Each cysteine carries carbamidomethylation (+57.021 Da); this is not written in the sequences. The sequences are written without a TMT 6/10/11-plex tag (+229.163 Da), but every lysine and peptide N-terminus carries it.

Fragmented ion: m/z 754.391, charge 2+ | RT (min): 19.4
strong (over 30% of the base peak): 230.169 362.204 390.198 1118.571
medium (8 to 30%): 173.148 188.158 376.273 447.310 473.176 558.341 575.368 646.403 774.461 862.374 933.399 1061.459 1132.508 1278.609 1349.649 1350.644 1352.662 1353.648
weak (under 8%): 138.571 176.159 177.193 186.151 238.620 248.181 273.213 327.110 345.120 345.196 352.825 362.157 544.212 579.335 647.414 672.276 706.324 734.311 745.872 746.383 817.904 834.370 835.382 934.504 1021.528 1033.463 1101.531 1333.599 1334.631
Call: CPSCQAQAK
Estimated confidence: very strong, 99%
Next best: none close
Molecular formula: C56[13C]8H108N16[15N]2O19S2
Share of listed intensity explained: 73%
Cleavages seen: 8 of 8
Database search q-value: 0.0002
Protein match: Protein PML (Pml, Q60953)
Measured neutral mass: 1506.767 Da
Order not fixed by the main ion series: none
Peak identities: 230.17 = cleaved tag; 327.11 = internal-PSC-H2O; 345.12 = internal-PSC; 362.20 = a1+; 376.27 = y1+; 390.20 = b1+; 447.31 = y2+; 473.18 = internal-PSCQ; 544.21 = internal-PSCQA; 558.34 = y3-NH3+; 575.37 = y3+; 646.40 = y4+; 672.28 = internal-PSCQAQ; 734.31 = b4+; 745.87 = precursor-NH3++; 774.46 = y5+; 834.37 = a5+; 862.37 = b5+; 933.40 = b6+; 934.50 = y6+; 1021.53 = y7+; 1033.46 = a7+; 1061.46 = b7+; 1101.53 = y8-NH3+; 1118.57 = y8+; 1132.51 = b8+

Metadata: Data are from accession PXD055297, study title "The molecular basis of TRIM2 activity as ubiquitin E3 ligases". Organisms in this study: Homo sapiens and Mus musculus. The digestion used trypsin. Fragmentation used: HCD.